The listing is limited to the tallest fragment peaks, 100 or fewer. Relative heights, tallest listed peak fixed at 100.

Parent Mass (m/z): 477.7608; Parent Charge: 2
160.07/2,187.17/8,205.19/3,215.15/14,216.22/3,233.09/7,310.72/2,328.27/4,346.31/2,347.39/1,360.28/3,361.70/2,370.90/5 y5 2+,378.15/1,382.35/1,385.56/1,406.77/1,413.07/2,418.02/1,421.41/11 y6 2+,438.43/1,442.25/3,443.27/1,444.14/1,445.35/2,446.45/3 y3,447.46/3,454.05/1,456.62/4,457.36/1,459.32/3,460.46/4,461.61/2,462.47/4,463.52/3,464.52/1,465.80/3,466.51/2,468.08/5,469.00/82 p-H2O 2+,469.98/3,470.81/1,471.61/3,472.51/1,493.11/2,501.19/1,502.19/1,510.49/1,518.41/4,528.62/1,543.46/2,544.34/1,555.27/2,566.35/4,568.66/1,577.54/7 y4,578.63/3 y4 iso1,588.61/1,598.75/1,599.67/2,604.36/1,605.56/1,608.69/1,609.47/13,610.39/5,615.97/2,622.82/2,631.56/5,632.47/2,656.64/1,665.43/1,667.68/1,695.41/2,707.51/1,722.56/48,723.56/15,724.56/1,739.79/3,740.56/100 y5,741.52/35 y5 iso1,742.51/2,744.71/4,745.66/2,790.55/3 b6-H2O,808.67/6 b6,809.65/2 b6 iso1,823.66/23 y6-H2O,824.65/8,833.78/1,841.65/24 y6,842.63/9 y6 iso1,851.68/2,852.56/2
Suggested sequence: ITYMWIK
Reliability: confident, 98%
PTMs: none | Elemental formula: C47H71N9O10S | Calculated monoisotopic mass: 953.5045 Da | Intensity explained: 55% | Bonds covered: 5 of 6 | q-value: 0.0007 | Residues whose order the peaks leave open: W5-I6

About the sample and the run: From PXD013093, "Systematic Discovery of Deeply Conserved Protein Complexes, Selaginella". Sample species: Selaginella moellendorffii. Native extract in Tris/NaCl/NP40 buffer; SEC or triple-column ion exchange (PolyWax, PolyWax, PolyCAT) HPLC fractionation; SP3 or ultrafiltration buffer exchange, reduction/alkylation, trypsin digest, C18 desalting; 75 min data-dependent LC-MS/MS on Orbitrap Fusion/Lumos. Experimental condition: run type: fraction series; material: green tissue; extract: native protein extract, size exclusion chromatography; fraction: SEC fraction 20. The digest was prepared with trypsin. Tandem mass spectra were obtained on Orbitrap Fusion Lumos. Fragment masses are of low resolution, good to about 0.5 m/z.